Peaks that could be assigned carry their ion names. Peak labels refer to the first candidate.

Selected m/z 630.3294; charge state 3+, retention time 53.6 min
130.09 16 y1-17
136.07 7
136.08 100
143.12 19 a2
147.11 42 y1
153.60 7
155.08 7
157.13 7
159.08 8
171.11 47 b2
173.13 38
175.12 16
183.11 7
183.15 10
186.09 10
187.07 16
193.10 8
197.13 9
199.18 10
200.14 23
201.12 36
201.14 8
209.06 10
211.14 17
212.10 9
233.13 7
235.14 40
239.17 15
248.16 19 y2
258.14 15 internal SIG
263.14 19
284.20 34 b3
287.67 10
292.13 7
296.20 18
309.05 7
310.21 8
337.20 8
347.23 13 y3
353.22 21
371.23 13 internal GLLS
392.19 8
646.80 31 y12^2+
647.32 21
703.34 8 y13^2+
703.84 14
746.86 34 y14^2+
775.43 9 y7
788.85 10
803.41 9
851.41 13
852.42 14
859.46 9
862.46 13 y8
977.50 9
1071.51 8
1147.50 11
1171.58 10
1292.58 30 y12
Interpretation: IGLLSIGEEDSKGNEVTK
Match confidence: 99%
Mods: none
Chemical formula: C80H137N21O31
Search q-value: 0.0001
Protein: Phosphate acyltransferase (plsX, A0A0K2G901)
Species: Nitrospira moscoviensis
Observed mass: 1887.966 Da

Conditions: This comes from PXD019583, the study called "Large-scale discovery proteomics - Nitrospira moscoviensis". The sample derives from Nitrospira moscoviensis. Sample details: run type: fraction series; strain: M-1; genome: NZ_CP011801.1; material: cells; medium: NOB mineral salts medium with nitrite; setting: membrane bioreactor, steady state; extract: soluble protein fraction, high pH reversed-phase fractionated; fraction: high pH fraction 4. The proteins had been digested by trypsin. The data come from Q Exactive.